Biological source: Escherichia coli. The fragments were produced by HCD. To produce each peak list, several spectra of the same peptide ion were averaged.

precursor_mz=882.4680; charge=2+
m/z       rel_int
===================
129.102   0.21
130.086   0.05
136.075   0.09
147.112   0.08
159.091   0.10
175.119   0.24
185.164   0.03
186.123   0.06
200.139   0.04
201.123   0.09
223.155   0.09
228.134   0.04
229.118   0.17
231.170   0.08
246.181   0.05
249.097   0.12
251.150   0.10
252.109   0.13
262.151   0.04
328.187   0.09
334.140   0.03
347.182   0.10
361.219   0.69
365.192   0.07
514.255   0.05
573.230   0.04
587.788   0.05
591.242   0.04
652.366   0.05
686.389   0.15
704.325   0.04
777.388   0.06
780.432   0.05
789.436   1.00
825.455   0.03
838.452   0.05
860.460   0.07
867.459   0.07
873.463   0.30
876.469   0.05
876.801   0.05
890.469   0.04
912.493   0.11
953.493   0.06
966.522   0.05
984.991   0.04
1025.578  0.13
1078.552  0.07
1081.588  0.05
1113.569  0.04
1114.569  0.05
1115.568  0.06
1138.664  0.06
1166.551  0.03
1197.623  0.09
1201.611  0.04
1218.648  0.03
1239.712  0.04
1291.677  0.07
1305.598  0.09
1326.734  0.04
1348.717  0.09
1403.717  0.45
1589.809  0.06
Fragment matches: y1 +R at 175.12; y2 +S at 262.15; y3 +V at 361.22; y6 +PID at 686.39; y14 2+ at 789.44; b3 +ADF at 334.14; b10 at 1078.55; b13 +PID at 1403.72; b15 +VS at 1589.81; y7-NH3 at 825.46; y8-NH3 at 912.49; y9-NH3 at 1025.58; y10-NH3 at 1138.66; y11-NH3 at 1239.71; y12-NH3 at 1326.73; y14-H2O 2+ at 780.43; b6-H2O at 591.24; b7-H2O at 704.33; p-H2O 2+ at 873.46; internal LS at 201.12; internal ID at 229.12; internal IDV at 328.19
Interpretation: ADFSSTILSRPIDVSR
Posterior probability: 0.90
Calculated mass: 1762.9214 Da; Bond coverage: 6 of 15; Protein's organism: Escherichia coli; Order not shown by the fragments: A1-D2, S4-R10, P11-D13